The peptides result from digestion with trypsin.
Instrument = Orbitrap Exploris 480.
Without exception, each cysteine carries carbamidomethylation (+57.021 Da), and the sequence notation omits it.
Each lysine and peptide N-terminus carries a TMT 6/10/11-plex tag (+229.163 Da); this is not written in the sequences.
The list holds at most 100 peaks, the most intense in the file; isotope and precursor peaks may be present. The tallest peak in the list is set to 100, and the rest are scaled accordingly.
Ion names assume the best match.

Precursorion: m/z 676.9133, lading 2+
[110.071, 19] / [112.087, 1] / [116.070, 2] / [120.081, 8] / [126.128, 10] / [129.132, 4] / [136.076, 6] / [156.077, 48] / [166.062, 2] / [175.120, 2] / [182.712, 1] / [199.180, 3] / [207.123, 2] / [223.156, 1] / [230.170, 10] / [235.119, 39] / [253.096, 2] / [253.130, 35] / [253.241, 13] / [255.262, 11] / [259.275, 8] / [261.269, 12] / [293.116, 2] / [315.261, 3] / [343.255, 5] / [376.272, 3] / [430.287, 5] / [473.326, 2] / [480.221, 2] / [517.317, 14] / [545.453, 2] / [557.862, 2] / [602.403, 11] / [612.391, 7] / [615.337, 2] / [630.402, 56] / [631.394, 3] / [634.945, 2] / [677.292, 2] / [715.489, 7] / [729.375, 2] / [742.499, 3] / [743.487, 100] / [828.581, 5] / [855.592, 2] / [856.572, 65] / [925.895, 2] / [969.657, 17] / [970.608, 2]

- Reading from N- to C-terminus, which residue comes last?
  That is histidine (H).

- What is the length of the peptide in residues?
  Residue count: 10.

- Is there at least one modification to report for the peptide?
  The answer is no.

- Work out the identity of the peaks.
  imm. H = 110.071, tag reporter = 126.128, tag reporter = 129.132, y1 = 156.077, tag ion = 230.170, y2-H2O = 235.119, y2 = 253.130, a1 = 315.261, b1 = 343.255, b2 = 430.287, b3 = 517.317, a4 = 602.403, b4-H2O = 612.391, b4 = 630.402, a5 = 715.489, b5 = 743.487, a6 = 828.581, b6 = 856.572, b7 = 969.657

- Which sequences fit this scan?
  LSSLIILMPH
Confidence in the match: 99%